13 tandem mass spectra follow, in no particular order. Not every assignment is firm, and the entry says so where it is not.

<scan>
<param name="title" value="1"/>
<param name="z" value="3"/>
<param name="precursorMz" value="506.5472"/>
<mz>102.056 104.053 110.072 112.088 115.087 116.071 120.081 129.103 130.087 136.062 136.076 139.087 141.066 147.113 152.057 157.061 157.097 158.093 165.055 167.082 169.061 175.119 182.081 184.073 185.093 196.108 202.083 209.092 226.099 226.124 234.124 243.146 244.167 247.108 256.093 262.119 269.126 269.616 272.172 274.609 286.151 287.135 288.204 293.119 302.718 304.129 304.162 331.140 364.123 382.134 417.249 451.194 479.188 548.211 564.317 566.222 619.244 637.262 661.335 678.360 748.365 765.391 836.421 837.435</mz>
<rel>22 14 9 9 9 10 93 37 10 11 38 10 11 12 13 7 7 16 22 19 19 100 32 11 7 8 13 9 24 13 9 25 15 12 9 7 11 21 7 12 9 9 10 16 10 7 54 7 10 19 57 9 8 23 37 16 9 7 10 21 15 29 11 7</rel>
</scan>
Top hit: EGSGS(ph)PSASNFLER [70%] / EGS(ph)GSPSASNFLER [15%] / EGSGSPS(ph)ASNFLER [10%]
Positional isomers that this scan does not fully resolve.
Labelled peaks for the first candidate: 175.12 is y1; 120.08 is imm F; 417.25 is y3; 304.16 is y2; 564.32 is y4; 765.39 is y6; 102.06 is a1; 678.36 is y5; 169.06 is b2-H2O; 167.08 is int PS-H2O; 158.09 is y1-NH3; 748.37 is y6-NH3; 202.08 is int SN; 184.07 is int SN-H2O; 836.42 is y7; 661.34 is y5-NH3; 286.15 is y2-H2O; 234.12 is int NF-CO; 112.09 is imm R-NH3; 256.09 is b3-H2O; 287.14 is y2-NH3; 157.10 is int PS-CO; 262.12 is int NF; 185.09 is int PS

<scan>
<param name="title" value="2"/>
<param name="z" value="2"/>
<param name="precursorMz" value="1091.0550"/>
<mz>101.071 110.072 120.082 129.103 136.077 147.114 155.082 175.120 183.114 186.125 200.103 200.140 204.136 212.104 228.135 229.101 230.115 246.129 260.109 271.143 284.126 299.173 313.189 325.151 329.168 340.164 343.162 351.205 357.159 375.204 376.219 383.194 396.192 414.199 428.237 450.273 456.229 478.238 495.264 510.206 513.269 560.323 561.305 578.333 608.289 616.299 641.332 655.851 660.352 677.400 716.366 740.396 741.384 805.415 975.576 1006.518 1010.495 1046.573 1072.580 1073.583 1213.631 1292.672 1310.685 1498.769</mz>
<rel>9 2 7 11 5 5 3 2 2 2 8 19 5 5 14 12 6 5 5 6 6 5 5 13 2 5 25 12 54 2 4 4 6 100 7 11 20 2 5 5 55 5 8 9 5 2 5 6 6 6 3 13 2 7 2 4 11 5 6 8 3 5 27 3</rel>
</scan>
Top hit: NIPMQVSTPPAGTNIFHAGTK [90%]
Labelled peaks: 513.27 is y5; 357.16 is int PMQ; 1310.69 is y13; 456.23 is b4; 200.14 is a2; 228.14 is b2; 129.10 is y1-H2O; 101.07 is imm Q; 428.24 is a4; 120.08 is imm F; 230.12 is int AGT; 655.85 is y13^2+; 660.35 is y6; 1292.67 is y13-H2O; 495.26 is y5-H2O; 147.11 is y1; 212.10 is int AGT-H2O; 376.22 is y4; 383.19 is int STPP; 1498.77 is y15; 1213.63 is y12; 375.20 is int NIF; 110.07 is imm H; 741.38 is y15-NH3^2+

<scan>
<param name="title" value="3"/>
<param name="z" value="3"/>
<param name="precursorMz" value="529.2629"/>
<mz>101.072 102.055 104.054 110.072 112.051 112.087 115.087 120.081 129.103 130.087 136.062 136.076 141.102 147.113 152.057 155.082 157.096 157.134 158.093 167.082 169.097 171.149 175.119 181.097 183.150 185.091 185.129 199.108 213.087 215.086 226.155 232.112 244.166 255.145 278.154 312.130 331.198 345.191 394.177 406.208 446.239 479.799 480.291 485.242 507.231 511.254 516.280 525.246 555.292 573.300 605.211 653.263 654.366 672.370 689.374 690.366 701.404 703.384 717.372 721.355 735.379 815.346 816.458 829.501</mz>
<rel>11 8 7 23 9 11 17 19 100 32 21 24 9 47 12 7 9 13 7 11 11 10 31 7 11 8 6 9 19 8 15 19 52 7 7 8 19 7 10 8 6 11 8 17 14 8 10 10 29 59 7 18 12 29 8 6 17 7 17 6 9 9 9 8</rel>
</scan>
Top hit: VNSHS(ph)PLVVGGQSPK [75%] / VNS(ph)HSPLVVGGQSPK [25%]
Positional isomers that this scan does not fully resolve.
Labelled peaks for the first candidate: 129.10 is y1-H2O; 573.30 is y6; 244.17 is y2; 147.11 is y1; 130.09 is y1-NH3; 672.37 is y7; 555.29 is y6-H2O; 110.07 is imm H; 331.20 is y3; 717.37 is b7-H3PO4; 226.16 is y2-H2O; 507.23 is b5-H3PO4; 101.07 is imm Q; 516.28 is y5; 815.35 is b7; 157.10 is y3-H2O^2+; 605.21 is b5

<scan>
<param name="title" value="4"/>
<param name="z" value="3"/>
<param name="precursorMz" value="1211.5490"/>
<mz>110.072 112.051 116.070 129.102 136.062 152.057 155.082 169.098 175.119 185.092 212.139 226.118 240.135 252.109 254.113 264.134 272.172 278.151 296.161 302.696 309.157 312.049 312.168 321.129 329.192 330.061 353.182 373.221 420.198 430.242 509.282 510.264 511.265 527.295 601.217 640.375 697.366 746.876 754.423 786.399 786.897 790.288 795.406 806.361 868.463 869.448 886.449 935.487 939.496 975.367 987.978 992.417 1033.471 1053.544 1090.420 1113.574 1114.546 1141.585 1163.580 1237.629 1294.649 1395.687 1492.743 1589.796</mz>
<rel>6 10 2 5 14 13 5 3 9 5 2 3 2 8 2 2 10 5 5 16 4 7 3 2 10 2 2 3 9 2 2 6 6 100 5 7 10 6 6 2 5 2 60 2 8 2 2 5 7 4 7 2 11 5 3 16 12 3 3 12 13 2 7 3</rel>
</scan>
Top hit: HNS(ph)VTGNNANGPAASVSPSSGGPPTGPSNANNIPTGPR [80%] / HNSVT(ph)GNNANGPAASVSPSSGGPPTGPSNANNIPTGPR [15%]
Positional isomers that this scan does not fully resolve.
Labelled peaks for the first candidate: 527.30 is y5; 795.41 is y16^2+; 1294.65 is y13; 1237.63 is y12; 329.19 is y3; 272.17 is y2; 420.20 is b4-H3PO4; 175.12 is y1; 252.11 is b2; 868.46 is y8; 939.50 is y9; 987.98 is y21^2+; 640.38 is y6; 1492.74 is y15; 746.88 is y15^2+; 754.42 is y7; 510.26 is y5-NH3; 110.07 is imm H; 155.08 is int GP; 185.09 is int SP; 601.22 is b5-H2O; 1053.54 is y10; 786.90 is y16-NH3^2+; 278.15 is int PPT-H2O; 296.16 is int PPT; 975.37 is b9; 309.16 is int GGPP; 1589.80 is y16; 226.12 is int GPA; 169.10 is int PA; 312.17 is y3-NH3; 353.18 is int GPPT; 509.28 is y5-H2O; 1395.69 is y14; 430.24 is y4; 786.40 is y16-H2O^2+; 240.14 is int PAA; 790.29 is b7; 321.13 is b3-H3PO4; 806.36 is b8-H3PO4

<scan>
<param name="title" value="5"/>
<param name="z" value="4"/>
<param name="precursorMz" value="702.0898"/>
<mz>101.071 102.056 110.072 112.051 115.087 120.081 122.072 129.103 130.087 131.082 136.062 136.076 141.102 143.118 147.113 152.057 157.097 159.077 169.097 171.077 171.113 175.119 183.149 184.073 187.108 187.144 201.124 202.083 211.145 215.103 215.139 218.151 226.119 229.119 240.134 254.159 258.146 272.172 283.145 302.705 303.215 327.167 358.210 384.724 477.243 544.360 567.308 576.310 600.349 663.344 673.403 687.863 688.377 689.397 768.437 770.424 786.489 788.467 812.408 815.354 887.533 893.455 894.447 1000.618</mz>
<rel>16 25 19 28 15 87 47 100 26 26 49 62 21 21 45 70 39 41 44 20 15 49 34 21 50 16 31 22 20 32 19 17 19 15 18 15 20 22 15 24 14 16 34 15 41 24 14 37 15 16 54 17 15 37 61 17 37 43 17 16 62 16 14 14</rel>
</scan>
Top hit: VGTS(ph)PRPESPAASNSGDDLTIEQLRK [45%] / VGTSPRPES(ph)PAASNSGDDLTIEQLRK [40%]
Positional isomers that this scan does not fully resolve.
Labelled peaks for the first candidate: 129.10 is a2; 887.53 is y7; 673.40 is y5; 147.11 is y1; 157.10 is b2; 786.49 is y6; 130.09 is y1-NH3; 102.06 is imm E; 544.36 is y4; 258.15 is b3; 240.13 is b3-H2O; 687.86 is y12^2+; 327.17 is b4-H3PO4; 101.07 is imm Q; 893.46 is b9-H3PO4; 1000.62 is y8; 303.22 is y2

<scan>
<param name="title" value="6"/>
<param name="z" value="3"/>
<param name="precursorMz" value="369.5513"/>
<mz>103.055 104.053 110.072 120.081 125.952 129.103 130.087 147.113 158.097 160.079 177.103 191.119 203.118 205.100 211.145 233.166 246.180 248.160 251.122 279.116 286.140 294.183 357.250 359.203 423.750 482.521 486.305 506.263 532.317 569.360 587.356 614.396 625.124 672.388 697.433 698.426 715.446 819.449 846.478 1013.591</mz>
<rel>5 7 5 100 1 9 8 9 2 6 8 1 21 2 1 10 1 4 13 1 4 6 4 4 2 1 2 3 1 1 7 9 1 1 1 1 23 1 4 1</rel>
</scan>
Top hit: LFMTTRPLK [99%]
Labelled peaks: 120.08 is imm F; 715.45 is y6; 251.12 is int FM-CO; 233.17 is a2; 147.11 is y1; 614.40 is y5; 129.10 is y1-H2O; 130.09 is y1-NH3; 104.05 is imm M; 846.48 is y7; 359.20 is int TTR; 357.25 is y3; 423.75 is y7^2+; 279.12 is int FM; 697.43 is y6-H2O; 211.15 is int PL; 698.43 is y6-NH3

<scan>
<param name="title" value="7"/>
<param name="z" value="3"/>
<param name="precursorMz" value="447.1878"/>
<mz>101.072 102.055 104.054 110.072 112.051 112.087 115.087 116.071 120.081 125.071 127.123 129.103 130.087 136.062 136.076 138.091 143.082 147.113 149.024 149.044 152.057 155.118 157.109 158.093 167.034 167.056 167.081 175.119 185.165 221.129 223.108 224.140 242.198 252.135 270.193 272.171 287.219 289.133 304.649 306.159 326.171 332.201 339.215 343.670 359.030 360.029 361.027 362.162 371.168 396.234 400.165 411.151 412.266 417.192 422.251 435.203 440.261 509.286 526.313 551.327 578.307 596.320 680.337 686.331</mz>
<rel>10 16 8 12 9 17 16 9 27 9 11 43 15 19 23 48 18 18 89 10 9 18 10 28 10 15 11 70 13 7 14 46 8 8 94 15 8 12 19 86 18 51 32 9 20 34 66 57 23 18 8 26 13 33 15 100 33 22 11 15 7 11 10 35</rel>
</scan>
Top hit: RLS(ph)TSS(ph)IEMR [35%] / RLS(ph)TS(ph)SIEMR [30%] / RLSTS(ph)S(ph)IEMR [15%] / RLST(ph)SS(ph)IEMR [10%]
Positional isomers that this scan does not fully resolve.
Labelled peaks for the first candidate: 435.20 is y3; 270.19 is b2; 306.16 is y2; 175.12 is y1; 440.26 is b4-H3PO4; 417.19 is y3-H2O; 339.22 is b3-H3PO4; 158.09 is y1-NH3; 112.09 is imm R-NH3; 102.06 is imm E; 289.13 is y2-NH3; 157.11 is y1-H2O; 104.05 is imm M; 242.20 is a2

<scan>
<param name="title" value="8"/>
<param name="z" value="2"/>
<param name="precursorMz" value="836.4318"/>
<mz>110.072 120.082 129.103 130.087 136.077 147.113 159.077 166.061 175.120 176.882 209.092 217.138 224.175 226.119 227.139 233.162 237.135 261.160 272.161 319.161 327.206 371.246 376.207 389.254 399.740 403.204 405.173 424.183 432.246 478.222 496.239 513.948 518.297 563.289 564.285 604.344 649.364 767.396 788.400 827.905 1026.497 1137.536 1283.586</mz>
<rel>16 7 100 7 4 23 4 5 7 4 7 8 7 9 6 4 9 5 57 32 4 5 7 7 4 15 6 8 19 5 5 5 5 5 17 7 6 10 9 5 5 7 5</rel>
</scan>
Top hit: KLFEQMQYTNNKK [99%]
Labelled peaks: 129.10 is y1-H2O; 147.11 is y1; 767.40 is y6; 604.34 is y5; 130.09 is y1-NH3; 120.08 is imm F; 389.25 is b3; 1137.54 is y9-NH3; 224.18 is b2-H2O; 405.17 is int FEQ; 518.30 is b4; 827.91 is parent-NH3^2+; 1026.50 is y8; 1283.59 is b10; 371.25 is b3-H2O; 136.08 is imm Y

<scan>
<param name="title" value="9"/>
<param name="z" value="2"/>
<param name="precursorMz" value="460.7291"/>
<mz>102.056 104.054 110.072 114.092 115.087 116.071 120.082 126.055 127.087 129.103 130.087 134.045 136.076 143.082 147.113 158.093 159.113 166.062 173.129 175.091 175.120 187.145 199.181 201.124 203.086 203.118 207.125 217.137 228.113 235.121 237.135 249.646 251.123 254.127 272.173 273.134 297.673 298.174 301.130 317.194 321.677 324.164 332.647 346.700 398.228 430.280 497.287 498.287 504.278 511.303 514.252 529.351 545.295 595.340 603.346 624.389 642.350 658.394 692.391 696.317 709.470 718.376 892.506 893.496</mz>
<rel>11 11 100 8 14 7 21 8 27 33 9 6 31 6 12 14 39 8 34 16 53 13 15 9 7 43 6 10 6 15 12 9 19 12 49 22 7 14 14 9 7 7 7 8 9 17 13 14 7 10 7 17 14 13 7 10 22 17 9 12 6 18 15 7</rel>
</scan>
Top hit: AMDVETVR [90%]
Labelled peaks: 175.12 is y1; 718.38 is y6; 175.09 is a2; 158.09 is y1-NH3; 104.05 is imm M; 102.06 is imm E; 603.35 is y5; 504.28 is y4; 203.09 is b2

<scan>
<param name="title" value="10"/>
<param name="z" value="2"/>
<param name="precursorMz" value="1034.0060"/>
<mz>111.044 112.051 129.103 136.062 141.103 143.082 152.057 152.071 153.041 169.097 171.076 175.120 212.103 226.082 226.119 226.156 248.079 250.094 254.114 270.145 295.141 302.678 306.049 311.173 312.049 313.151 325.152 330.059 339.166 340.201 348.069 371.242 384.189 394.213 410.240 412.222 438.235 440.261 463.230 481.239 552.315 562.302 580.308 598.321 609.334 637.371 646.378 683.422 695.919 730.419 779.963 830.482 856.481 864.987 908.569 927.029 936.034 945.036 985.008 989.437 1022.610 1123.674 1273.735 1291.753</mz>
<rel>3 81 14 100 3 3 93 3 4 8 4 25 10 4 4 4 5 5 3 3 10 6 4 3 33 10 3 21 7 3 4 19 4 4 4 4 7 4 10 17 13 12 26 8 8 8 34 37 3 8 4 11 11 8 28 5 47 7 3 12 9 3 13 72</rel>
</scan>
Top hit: AAS(ph)TVS(ph)VPATNPKPSKPVR [95%] / AAST(ph)VS(ph)VPATNPKPSKPVR [5%]
Positional isomers that this scan does not fully resolve.
Labelled peaks for the first candidate: 1291.75 is y12; 683.42 is y6; 646.38 is y12^2+; 908.57 is y8; 175.12 is y1; 371.24 is y3; 481.24 is int PATNP; 1273.74 is y12-H2O; 830.48 is y16-H3PO4^2+; 212.10 is b3-H3PO4; 313.15 is b4-H3PO4; 1022.61 is y9; 609.33 is int PATNPK; 637.37 is y12-H2O^2+; 730.42 is y14-H3PO4^2+; 410.24 is int PKPS; 412.22 is b5-H3PO4; 384.19 is int PATN; 779.96 is y15-H3PO4^2+; 985.01 is parent-H3PO4^2+; 270.15 is int PAT; 340.20 is int NPK; 695.92 is y13^2+; 1123.67 is y10; 143.08 is b2

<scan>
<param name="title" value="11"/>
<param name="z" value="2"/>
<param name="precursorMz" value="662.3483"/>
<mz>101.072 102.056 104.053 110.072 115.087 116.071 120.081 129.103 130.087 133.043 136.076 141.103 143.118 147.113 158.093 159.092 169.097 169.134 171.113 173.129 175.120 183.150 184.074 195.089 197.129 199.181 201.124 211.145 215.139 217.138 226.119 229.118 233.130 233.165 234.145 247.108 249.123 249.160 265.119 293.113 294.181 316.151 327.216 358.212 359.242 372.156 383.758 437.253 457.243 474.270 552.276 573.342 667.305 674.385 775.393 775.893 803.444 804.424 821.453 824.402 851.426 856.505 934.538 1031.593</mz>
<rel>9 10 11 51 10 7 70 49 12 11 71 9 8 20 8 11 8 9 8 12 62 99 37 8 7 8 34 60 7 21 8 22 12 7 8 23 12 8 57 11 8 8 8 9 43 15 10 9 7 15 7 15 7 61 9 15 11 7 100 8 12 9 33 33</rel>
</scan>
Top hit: EYPLFTVDLAR [99%]
Labelled peaks: 821.45 is y7; 183.15 is int PL-CO; 136.08 is imm Y; 120.08 is imm F; 175.12 is y1; 674.39 is y6; 211.15 is int PL; 265.12 is a2; 359.24 is y3; 201.12 is int TV; 934.54 is y8; 1031.59 is y9; 229.12 is int DL; 372.16 is b3-H2O; 474.27 is y4; 573.34 is y5; 173.13 is int TV-CO; 249.12 is int FT; 803.44 is y7-H2O; 293.11 is b2; 102.06 is a1; 358.21 is int PLF; 158.09 is y1-NH3; 316.15 is int TVD; 457.24 is y4-NH3; 804.42 is y7-NH3

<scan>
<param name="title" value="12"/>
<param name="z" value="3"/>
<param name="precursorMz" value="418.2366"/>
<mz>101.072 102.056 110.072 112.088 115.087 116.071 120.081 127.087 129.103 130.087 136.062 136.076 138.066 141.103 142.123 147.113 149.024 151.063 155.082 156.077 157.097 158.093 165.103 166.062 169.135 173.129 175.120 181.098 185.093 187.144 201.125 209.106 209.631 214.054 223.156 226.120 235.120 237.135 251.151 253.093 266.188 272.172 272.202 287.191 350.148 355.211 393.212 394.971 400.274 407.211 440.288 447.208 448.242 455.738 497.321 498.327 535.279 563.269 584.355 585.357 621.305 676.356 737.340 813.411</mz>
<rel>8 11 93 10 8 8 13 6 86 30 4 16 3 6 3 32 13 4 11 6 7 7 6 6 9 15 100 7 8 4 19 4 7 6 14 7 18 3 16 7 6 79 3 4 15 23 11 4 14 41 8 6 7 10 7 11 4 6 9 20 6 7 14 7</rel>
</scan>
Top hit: HLDGRPHPPVK [99%]
Labelled peaks: 110.07 is imm H; 129.10 is y1-H2O; 407.21 is b7^2+; 147.11 is y1; 130.09 is y1-NH3; 251.15 is b2; 223.16 is a2; 112.09 is imm R-NH3; 455.74 is b8^2+; 440.29 is y4; 813.41 is b7; 676.36 is b6; 448.24 is int GRPH

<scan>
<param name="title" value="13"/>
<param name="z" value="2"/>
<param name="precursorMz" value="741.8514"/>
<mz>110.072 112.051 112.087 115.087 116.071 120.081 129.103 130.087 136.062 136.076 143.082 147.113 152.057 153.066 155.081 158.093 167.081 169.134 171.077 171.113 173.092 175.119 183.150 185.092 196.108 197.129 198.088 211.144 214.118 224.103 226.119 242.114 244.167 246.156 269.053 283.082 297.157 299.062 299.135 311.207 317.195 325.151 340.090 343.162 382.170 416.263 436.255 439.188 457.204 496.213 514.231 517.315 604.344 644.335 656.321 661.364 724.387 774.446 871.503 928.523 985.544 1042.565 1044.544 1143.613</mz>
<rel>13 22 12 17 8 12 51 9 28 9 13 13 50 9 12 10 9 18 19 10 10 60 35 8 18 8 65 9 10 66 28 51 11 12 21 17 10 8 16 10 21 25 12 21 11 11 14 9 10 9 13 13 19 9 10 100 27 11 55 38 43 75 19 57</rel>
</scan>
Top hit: ST(ph)ATGGGPIGSTVAAR [50%] / S(ph)TATGGGPIGSTVAAR [45%]
Positional isomers that this scan does not fully resolve.
Labelled peaks for the first candidate: 661.36 is y7; 1042.57 is y12; 175.12 is y1; 1143.61 is y13; 871.50 is y9; 242.11 is b3-H3PO4; 985.54 is y11; 928.52 is y10; 183.15 is int PI-CO; 317.20 is y3; 343.16 is b4-H3PO4; 269.05 is b2; 171.08 is b2-H3PO4; 604.34 is y6; 115.09 is int AA-CO; 436.26 is y9^2+; 517.32 is y5; 143.08 is int AA; 514.23 is b7-H3PO4; 246.16 is y2; 155.08 is int GP; 112.09 is imm R-NH3; 340.09 is b3; 774.45 is y8; 416.26 is y4; 171.11 is int IG; 457.20 is b6-H3PO4; 173.09 is int AT; 158.09 is y1-NH3; 644.34 is y7-NH3; 211.14 is int PI

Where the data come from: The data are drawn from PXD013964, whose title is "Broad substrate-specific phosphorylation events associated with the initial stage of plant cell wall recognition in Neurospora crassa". Species: Neurospora crassa. Protease used: trypsin. MS/MS acquired on Q Exactive.